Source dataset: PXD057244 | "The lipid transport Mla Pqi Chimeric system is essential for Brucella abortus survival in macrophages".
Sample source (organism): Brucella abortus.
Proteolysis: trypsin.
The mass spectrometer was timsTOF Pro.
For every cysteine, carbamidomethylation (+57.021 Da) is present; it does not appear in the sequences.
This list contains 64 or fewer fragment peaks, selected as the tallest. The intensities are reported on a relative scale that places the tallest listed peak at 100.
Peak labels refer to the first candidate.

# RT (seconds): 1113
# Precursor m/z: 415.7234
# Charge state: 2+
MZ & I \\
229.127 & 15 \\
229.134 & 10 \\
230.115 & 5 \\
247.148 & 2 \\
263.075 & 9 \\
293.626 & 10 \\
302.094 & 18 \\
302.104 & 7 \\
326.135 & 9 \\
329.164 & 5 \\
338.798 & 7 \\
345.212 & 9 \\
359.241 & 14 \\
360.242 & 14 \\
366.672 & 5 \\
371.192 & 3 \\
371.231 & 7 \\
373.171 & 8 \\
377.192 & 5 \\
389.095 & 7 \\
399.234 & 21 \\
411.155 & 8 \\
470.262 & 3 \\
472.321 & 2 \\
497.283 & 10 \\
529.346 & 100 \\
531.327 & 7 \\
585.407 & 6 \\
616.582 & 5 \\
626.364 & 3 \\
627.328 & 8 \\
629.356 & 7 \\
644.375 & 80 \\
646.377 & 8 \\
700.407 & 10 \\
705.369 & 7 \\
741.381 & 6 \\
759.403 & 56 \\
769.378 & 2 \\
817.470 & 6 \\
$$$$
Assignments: y3 +IAR at 359.241; y5 +LG at 529.346; y6 +D at 644.375; y7 +D at 759.403; y4-NH3 at 399.234; y6-H2O at 626.364
Rank 1: ADDLGIAR (firm, 99%)
Modified residues: none; Formula: C34H59N11O13; Intensity explained: 52%; Bond coverage: 4 of 7; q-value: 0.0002; Source protein: D-amino acid dehydrogenase (dadA, Q579E2); Organism: Brucella abortus; Order not fixed by the main ion series: L4-G5, I6-R8